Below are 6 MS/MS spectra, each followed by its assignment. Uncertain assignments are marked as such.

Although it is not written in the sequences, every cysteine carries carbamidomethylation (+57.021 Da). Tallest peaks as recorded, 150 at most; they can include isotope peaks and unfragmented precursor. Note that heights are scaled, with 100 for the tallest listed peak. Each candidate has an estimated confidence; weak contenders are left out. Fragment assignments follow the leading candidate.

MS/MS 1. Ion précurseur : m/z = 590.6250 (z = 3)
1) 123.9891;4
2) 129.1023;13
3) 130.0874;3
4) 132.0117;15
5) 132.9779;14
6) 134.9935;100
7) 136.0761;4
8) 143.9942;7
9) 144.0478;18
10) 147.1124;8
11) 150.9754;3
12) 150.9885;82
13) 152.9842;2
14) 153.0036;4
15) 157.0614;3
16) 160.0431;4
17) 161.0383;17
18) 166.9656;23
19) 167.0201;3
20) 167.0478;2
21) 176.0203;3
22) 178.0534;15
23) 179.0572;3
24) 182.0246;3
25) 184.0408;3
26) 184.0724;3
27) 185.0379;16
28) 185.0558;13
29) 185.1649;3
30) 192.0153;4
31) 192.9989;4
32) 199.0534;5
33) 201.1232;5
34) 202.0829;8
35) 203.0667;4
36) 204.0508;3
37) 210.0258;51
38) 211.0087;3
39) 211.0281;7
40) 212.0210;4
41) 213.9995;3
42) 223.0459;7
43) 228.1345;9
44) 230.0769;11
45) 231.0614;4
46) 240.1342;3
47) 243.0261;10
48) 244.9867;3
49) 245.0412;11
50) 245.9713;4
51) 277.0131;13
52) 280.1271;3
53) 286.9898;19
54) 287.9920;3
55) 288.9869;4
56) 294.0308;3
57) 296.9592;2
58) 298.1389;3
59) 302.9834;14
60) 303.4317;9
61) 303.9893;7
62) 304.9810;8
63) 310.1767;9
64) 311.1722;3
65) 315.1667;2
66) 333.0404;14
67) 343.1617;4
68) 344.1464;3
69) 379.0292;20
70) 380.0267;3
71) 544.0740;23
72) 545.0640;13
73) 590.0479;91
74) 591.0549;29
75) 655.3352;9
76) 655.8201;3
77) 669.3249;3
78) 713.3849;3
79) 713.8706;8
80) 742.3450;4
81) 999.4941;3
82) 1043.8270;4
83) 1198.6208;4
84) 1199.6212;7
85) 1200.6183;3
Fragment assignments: 129.1023 = y1-H2O | 130.0874 = y1-NH3 | 136.0761 = immonium Y | 147.1124 = y1 | 203.0667 = a2 | 231.0614 = b2 | 310.1767 = y2 | 344.1464 = b3 | 655.3352 = y11-H2O²⁺ | 655.8201 = y11-NH3²⁺ | 713.8706 = y12²⁺ | 742.3450 = y6 | 999.4941 = y8 | 1198.6208 = b11 | 1199.6212 = y10 | 1200.6183 = y10 M+1
Candidates, best first:
#1 N[Deamidated]DIVQSLEKAVDM[Oxidation]YK	0.70

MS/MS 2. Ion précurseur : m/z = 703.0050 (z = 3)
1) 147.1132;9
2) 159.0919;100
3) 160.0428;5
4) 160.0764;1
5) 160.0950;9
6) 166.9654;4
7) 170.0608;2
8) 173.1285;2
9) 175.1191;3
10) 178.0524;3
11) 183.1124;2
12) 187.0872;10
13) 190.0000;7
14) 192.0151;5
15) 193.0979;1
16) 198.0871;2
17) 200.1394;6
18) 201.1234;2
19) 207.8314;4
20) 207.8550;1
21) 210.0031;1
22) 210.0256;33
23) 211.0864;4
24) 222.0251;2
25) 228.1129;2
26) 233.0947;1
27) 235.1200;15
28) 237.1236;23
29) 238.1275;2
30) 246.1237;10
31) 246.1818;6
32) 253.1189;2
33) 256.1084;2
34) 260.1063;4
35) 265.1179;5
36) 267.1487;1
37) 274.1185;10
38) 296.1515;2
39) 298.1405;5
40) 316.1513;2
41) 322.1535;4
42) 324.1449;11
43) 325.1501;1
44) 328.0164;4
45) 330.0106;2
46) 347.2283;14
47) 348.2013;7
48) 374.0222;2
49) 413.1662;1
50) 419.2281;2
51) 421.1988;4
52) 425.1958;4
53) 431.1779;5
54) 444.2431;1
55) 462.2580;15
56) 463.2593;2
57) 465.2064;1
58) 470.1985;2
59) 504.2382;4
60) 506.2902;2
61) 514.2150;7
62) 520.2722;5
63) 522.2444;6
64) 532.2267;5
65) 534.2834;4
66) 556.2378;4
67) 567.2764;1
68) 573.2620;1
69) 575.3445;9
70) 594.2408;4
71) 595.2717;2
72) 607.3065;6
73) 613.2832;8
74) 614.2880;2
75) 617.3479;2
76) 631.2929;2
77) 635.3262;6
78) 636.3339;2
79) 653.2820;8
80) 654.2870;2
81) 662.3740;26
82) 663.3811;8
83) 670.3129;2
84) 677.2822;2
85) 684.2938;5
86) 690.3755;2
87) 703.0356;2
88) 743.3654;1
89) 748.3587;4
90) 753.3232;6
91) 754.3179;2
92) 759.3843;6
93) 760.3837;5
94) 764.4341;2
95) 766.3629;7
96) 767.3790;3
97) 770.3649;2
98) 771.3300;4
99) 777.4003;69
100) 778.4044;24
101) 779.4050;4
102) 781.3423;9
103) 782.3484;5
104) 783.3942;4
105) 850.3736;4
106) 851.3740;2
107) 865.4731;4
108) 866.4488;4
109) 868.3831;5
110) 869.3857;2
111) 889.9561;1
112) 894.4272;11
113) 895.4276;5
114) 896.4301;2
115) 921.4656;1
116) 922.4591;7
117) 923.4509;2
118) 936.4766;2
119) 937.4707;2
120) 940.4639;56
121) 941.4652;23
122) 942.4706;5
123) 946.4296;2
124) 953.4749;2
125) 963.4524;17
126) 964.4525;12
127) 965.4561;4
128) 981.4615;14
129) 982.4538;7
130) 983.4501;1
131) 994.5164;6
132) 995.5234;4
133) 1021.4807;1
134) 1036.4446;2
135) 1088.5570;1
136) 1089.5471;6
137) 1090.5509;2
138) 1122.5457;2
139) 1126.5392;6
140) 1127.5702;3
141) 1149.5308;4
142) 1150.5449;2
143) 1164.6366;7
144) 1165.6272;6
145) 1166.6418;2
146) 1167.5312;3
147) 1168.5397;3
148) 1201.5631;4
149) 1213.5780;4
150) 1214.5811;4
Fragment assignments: 147.1132 = y1 | 159.0919 = immonium W | 160.0950 = immonium W M+1 | 173.1285 = internal SI-CO | 183.1124 = internal SI-H2O | 201.1234 = internal SI | 233.0947 = internal TM | 235.1200 = internal PH | 246.1237 = internal SW-CO | 246.1818 = y2 | 256.1084 = internal SW-H2O | 260.1063 = internal MQ | 274.1185 = internal SW | 296.1515 = internal HW-CO | 298.1405 = internal N[Deamidated]SI-H2O | 316.1513 = internal N[Deamidated]SI | 324.1449 = internal HW | 325.1501 = internal HW M+1 | 347.2283 = y3 | 348.2013 = b3 | 421.1988 = internal PHW | 425.1958 = internal HWT | 431.1779 = internal N[Deamidated]SID | 444.2431 = y4-H2O | 462.2580 = y4 | 463.2593 = y4 M+1 | 506.2902 = a4 | 522.2444 = internal PHWT | 534.2834 = b4 | 556.2378 = internal HWTM | 575.3445 = y5 | 635.3262 = b5 | 636.3339 = b5 M+1 | 662.3740 = y6 | 663.3811 = y6 M+1 | 748.3587 = b6-H2O | 759.3843 = y7-H2O | 760.3837 = y7-H2O M+1 | 766.3629 = b6 | 777.4003 = y7 | 778.4044 = y7 M+1 | 779.4050 = y7 M+2 | 781.3423 = internal PHWTMQ | 782.3484 = internal PHWTMQ M+1 | 894.4272 = b7 | 895.4276 = b7 M+1 | 896.4301 = b7 M+2 | 922.4591 = y8-H2O | 923.4509 = y8-NH3 | 940.4639 = y8 | 941.4652 = y8 M+1 | 942.4706 = y8 M+2 | 963.4524 = b8-H2O | 964.4525 = b8-H2O M+1 | 965.4561 = b8-H2O M+2 | 981.4615 = b8 | 1126.5392 = y9 | 1149.5308 = b9-H2O | 1167.5312 = b9 | 1168.5397 = b9 M+1 | 1213.5780 = y10 | 1214.5811 = y10 M+1
Candidates, best first:
#1 IPHWTMQSWYN[Deamidated]SIDTVK	0.99

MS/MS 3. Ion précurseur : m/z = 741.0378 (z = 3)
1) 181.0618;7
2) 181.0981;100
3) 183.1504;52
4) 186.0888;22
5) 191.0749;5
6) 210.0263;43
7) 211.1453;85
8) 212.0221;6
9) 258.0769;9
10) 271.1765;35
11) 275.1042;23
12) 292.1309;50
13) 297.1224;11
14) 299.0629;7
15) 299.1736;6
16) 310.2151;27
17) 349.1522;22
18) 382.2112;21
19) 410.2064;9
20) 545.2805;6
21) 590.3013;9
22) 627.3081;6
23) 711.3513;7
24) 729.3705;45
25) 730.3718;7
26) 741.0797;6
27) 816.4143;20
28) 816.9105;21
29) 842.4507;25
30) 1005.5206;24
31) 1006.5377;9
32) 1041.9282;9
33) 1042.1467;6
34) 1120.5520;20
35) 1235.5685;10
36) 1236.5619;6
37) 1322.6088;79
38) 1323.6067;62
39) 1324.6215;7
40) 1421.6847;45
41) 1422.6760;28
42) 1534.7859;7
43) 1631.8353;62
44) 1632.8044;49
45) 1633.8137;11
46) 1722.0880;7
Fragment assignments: 183.1504 = internal IP-CO | 186.0888 = internal QG | 211.1453 = internal IP | 275.1042 = b2-NH3 | 292.1309 = b2 | 299.1736 = internal GAGI | 310.2151 = internal PLV | 349.1522 = b3 | 590.3013 = b6 | 711.3513 = y12²⁺ | 729.3705 = y6 | 730.3718 = y6 M+1 | 816.4143 = y14²⁺ | 816.9105 = y14²⁺ M+1 | 842.4507 = y7 | 1005.5206 = y8 | 1120.5520 = y9 | 1235.5685 = y10 | 1236.5619 = y10 M+1 | 1322.6088 = y11 | 1323.6067 = y11 M+1 | 1324.6215 = y11 M+2 | 1421.6847 = y12 | 1422.6760 = y12 M+1 | 1534.7859 = y13 | 1631.8353 = y14
Candidates, best first:
#1 YQGAGIPLVSDDYLKD[Dehydrated]HGYK	0.80

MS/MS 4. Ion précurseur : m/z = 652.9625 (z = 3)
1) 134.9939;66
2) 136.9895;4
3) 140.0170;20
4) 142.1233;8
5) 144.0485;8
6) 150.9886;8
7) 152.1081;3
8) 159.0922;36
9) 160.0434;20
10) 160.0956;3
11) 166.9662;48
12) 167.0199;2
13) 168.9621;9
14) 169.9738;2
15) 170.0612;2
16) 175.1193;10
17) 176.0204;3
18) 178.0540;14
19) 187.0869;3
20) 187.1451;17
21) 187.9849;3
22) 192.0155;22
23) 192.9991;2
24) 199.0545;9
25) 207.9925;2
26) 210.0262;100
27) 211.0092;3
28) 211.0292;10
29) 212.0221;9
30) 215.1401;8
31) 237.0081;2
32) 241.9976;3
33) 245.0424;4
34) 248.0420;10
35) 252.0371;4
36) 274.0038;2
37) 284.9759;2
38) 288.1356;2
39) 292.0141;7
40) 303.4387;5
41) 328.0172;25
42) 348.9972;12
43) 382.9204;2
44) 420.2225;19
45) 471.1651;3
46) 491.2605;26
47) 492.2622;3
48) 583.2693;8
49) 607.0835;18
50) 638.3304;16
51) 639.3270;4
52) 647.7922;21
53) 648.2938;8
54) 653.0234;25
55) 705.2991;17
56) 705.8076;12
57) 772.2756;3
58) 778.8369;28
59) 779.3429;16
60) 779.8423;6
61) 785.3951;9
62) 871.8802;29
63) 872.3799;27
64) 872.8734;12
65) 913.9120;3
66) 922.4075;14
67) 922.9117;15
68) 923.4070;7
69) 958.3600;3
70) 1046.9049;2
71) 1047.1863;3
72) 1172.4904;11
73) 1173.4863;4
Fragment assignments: 159.0922 = immonium W | 160.0956 = immonium W M+1 | 175.1193 = y1 | 187.1451 = a2 | 215.1401 = b2 | 420.2225 = y4 | 491.2605 = y5 | 492.2622 = y5 M+1 | 583.2693 = y11²⁺ | 638.3304 = y6 | 647.7922 = y12²⁺ | 648.2938 = y12²⁺ M+1 | 705.2991 = y13²⁺ | 778.8369 = y14²⁺ | 779.3429 = y14²⁺ M+1 | 779.8423 = y14²⁺ M+2 | 785.3951 = y7 | 871.8802 = y15²⁺ | 872.3799 = y15²⁺ M+1 | 922.4075 = y16²⁺ | 922.9117 = y16²⁺ M+1 | 923.4070 = y16²⁺ M+2 | 1172.4904 = b10 | 1173.4863 = b10 M+1
Candidates, best first:
#1 LTWFDEGTAEFFAGSTR and a sodium ion in place of a proton (+21.982 Da), position not fixed by the fragments	0.90

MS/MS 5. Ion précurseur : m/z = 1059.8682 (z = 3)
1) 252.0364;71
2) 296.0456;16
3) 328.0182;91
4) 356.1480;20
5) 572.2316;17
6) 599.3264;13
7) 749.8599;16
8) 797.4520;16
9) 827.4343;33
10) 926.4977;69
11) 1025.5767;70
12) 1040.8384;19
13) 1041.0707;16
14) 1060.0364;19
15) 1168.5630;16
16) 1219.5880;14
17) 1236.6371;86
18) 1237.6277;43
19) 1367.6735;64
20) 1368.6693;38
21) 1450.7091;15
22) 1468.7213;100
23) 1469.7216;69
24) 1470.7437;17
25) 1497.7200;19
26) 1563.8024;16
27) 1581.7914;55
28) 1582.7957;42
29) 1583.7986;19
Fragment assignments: 356.1480 = internal PEE | 797.4520 = b8 | 926.4977 = b9 | 1025.5767 = b10 | 1219.5880 = y10-NH3 | 1236.6371 = y10 | 1367.6735 = y11 | 1368.6693 = y11 M+1 | 1450.7091 = y12-H2O | 1468.7213 = y12 | 1469.7216 = a15 | 1497.7200 = b15 | 1563.8024 = y13-H2O | 1581.7914 = y13 | 1582.7957 = y13 M+1 | 1583.7986 = y13 M+2
Candidates, best first:
#1 VVGNDKALEVGNADDVLTMKIFNS[Dehydrated]PEEYK	0.10
#2 VVGNDKALEVGNADDVLTMKIFNSPE[Dehydrated]EYK	0.10
#3 VVGNDKALEVGNADDVLTMKIFNSPEE[Dehydrated]YK	0.10
Too few site-determining ions to place the modification firmly.

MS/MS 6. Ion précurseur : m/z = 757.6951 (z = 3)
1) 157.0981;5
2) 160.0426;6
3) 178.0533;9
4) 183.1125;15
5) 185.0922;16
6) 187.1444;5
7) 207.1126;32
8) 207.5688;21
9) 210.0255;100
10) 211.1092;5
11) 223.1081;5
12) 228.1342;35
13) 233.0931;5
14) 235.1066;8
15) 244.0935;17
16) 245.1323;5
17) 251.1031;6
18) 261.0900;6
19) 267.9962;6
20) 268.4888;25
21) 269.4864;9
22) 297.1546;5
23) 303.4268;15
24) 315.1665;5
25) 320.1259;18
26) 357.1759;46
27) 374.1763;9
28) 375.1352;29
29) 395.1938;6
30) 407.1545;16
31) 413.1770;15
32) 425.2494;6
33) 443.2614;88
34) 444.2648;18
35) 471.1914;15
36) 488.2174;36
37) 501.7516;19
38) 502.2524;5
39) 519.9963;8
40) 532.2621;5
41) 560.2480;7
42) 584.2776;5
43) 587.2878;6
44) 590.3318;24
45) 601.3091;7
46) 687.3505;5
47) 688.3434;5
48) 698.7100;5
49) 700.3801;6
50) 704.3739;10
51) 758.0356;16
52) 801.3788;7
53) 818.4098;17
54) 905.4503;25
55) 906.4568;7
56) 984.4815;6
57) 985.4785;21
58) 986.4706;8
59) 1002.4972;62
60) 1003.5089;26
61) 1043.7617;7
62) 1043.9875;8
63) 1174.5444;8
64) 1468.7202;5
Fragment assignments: 157.0981 = internal PS-CO | 185.0922 = internal PS | 207.1126 = internal SF-CO | 211.1092 = b2-NH3 | 223.1081 = internal YS-CO | 228.1342 = b2 | 233.0931 = internal EM-CO | 235.1066 = internal SF | 244.0935 = internal NE | 245.1323 = internal MI | 251.1031 = internal YS | 261.0900 = internal EM | 297.1546 = y3-H2O | 315.1665 = y3 | 320.1259 = internal FGD | 357.1759 = b3 | 374.1763 = internal EMI | 375.1352 = internal NEM | 407.1545 = internal SFGD | 413.1770 = internal PSNN | 425.2494 = y4-H2O | 443.2614 = y4 | 444.2648 = y4 M+1 | 471.1914 = b4-NH3 | 488.2174 = b4 | 501.7516 = y9²⁺ | 502.2524 = y9²⁺ M+1 | 560.2480 = internal PSNNF | 584.2776 = b5-NH3 | 590.3318 = y5 | 601.3091 = b5 | 687.3505 = y6-NH3 | 688.3434 = internal PSNNFK | 700.3801 = b6 | 704.3739 = y6 | 801.3788 = y7-NH3 | 818.4098 = y7 | 905.4503 = y8 | 906.4568 = y8 M+1 | 984.4815 = y9-H2O | 985.4785 = y9-NH3 | 1002.4972 = y9 | 1003.5089 = y9 M+1 | 1174.5444 = y11
Candidates, best first:
#1 LNEMIVYSFGDPSNNFKE[Dehydrated]GK	0.65

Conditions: Digestion protease: trypsin. Acquisition: HCD on Q Exactive HF.